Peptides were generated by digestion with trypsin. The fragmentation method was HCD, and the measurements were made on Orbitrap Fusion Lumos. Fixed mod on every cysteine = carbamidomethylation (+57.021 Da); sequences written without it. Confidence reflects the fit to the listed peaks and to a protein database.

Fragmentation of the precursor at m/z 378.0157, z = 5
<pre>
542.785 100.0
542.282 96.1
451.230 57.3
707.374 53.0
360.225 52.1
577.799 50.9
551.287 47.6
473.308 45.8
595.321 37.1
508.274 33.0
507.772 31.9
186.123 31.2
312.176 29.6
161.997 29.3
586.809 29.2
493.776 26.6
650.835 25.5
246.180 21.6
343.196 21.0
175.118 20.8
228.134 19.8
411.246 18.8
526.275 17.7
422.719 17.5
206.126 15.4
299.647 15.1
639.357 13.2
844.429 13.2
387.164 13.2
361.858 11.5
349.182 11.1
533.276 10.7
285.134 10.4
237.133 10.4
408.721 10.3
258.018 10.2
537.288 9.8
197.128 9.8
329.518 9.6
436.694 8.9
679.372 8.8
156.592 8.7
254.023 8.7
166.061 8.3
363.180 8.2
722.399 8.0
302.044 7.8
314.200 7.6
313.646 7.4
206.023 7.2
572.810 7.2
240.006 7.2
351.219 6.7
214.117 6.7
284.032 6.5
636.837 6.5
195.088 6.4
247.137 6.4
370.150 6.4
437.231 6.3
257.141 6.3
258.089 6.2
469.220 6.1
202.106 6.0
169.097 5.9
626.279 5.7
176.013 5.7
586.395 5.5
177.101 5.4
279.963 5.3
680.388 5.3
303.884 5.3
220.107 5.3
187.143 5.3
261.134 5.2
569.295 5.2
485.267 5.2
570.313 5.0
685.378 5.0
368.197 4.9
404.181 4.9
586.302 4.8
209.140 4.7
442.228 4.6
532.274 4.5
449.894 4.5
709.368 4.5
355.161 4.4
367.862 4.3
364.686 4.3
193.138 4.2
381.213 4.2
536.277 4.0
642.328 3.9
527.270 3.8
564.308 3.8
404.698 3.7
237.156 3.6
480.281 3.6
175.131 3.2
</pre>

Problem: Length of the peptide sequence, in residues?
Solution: Number of residues: 16.

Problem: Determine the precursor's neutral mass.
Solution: 1885.042 Da, found by subtracting 1.00728 from the m/z and multiplying the difference by 5.

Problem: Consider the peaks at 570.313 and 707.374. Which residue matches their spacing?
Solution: The spacing comes out at 137.061. That corresponds to histidine (H), residue mass 137.059.

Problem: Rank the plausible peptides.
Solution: LRNWHHGLSAQILNVK, secure, 99%

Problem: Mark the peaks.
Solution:
y2	246.180
y3	360.225
y4	473.308
y4++	237.156
y5	586.395
b4	570.313
b5	707.374
b6	844.429
b6++	422.719
b7++	451.230
b8++	507.772
b9++	551.287
b9+++	367.862
b10++	586.809
b11++	650.835
y3-NH3	343.196
b7-H2O++	442.228
b9-H2O++	542.282
b10-H2O++	577.799
b11-NH3++	642.328
a5	679.372
internal NV-CO	186.123
internal HG	195.088
internal NV	214.117
internal LN	228.134
b9+++ isotope	368.197
b8++ isotope	508.274
b9-H2O++ isotope	542.785

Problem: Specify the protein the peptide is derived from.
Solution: Isoform 5 of LIM domain-binding protein 3 (Ldb3, Q9JKS4-5), residues 311 to 326.

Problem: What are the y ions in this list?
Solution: y2, y3, y4 and y5.